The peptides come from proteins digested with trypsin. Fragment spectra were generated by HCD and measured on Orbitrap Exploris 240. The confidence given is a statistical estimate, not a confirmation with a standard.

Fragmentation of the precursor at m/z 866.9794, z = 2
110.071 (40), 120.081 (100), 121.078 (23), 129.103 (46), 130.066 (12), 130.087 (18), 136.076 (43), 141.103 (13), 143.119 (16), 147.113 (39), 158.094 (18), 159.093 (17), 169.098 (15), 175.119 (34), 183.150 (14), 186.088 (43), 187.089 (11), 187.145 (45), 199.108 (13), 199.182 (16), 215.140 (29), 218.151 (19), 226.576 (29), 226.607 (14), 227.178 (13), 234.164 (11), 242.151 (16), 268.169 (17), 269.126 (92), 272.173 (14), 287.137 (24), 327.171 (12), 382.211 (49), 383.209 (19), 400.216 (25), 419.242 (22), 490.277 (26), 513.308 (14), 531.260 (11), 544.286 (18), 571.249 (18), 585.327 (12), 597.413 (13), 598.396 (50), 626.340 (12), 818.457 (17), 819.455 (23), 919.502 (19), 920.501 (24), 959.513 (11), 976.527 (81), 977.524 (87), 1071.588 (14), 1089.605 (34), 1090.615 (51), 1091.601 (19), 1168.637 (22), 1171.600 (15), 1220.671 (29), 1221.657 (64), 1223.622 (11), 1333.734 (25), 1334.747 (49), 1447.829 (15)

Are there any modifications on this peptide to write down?
No.

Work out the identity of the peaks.
120.08 (Imm-F), 269.13 (b3-H2O), 977.52 (y10 iso1), 976.53 (y10), 382.21 (b4-H2O), 186.09 (b2), 175.12 (y1), 1089.61 (y11), 490.28 (y4), 400.22 (b4), 1333.73 (y13), 287.14 (b3), 419.24 (y3), 919.50 (y9), 158.09 (a2), 818.46 (y8), 242.15 (GIA internal), 513.31 (b5), 1071.59 (y11-H2O), 626.34 (b6-H2O), 959.51 (y10-NH3), 187.09 (b2 iso1)

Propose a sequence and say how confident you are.
NATIIMLGTGTGIAPFR
Probability: 99%

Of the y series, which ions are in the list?
y1, y3, y4, y8, y9, y10, y11 and y13.

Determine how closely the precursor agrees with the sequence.
Error in ppm: +5.8 (calculated m/z 866.9744).

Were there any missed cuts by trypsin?
Zero.

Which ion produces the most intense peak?
m/z 120.081 is assigned as Imm-F, that is, the immonium ion of phenylalanine.